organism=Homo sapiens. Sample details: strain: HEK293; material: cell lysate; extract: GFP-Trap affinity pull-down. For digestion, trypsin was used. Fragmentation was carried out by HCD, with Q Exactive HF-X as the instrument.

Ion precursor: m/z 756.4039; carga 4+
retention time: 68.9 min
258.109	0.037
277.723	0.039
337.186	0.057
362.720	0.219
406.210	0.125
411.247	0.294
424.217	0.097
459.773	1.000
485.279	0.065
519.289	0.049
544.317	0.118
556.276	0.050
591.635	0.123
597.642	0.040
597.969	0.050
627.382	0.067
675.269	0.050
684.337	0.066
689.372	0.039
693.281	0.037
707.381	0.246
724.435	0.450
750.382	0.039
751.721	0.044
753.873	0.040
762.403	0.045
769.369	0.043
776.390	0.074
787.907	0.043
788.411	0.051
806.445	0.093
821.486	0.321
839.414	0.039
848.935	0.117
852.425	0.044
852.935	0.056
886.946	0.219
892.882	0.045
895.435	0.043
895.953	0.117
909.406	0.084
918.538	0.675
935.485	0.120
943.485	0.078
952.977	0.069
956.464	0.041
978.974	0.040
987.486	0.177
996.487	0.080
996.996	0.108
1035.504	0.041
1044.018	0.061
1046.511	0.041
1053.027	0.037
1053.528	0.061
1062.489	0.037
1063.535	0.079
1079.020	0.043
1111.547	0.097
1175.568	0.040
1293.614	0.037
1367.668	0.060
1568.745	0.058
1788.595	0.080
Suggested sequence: NSPGLGSLVSPHGPHMPPAASIPPPPGLGGVK [0.60]
Neutral mass: 3021.586 Da
Interpreted peaks:
337.186	internal PPAA
362.720	y8 2+
411.247	y9 2+
424.217	internal PPAAS
459.773	y10 2+
519.289	internal PPPGLG
627.382	y7
724.435	y8
821.486	y9
918.538	y10
952.977	b20 2+
987.486	b21-H2O 2+
996.487	b21 2+
996.996	b21 2+ M+1
1044.018	b22-H2O 2+
1053.027	b22 2+
1053.528	b22 2+ M+1
1568.745	b16